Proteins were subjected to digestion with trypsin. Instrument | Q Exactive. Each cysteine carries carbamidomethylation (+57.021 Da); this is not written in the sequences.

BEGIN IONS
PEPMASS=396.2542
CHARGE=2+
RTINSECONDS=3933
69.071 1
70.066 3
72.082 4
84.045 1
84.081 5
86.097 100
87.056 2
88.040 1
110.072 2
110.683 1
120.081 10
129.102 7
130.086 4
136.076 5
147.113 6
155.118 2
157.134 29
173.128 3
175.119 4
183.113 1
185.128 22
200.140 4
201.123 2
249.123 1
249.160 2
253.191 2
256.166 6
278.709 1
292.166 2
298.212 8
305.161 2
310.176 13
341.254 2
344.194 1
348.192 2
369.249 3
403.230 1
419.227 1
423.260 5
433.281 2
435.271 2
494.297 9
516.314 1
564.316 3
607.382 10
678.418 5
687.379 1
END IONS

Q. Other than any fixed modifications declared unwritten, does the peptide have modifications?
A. No reportable modification.

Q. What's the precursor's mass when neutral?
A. 790.494 Da, the result of (m/z minus 1.00728) times 2.

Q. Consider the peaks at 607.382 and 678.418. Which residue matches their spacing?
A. Measured gap 71.036 versus residue mass 71.037: a match to alanine (A).

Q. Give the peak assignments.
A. y1 (147.113), y2 (310.176), y3 (423.260), y4 (494.297), y5 (607.382), y6 (678.418), b2 (185.128), b3 (298.212), b4 (369.249), y1-H2O (129.102), y1-NH3 (130.086), y2-H2O (292.166), a2 (157.134), a4 (341.254), int(AIA) (256.166), int(ALY) (348.192), imm. K-NH3 (84.081), imm. L/I (86.097), imm. Y (136.076)

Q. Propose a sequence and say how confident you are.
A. LAIALYK (99%)

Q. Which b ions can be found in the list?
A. b2, b3 and b4.

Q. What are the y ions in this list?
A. y1, y2, y3, y4, y5 and y6.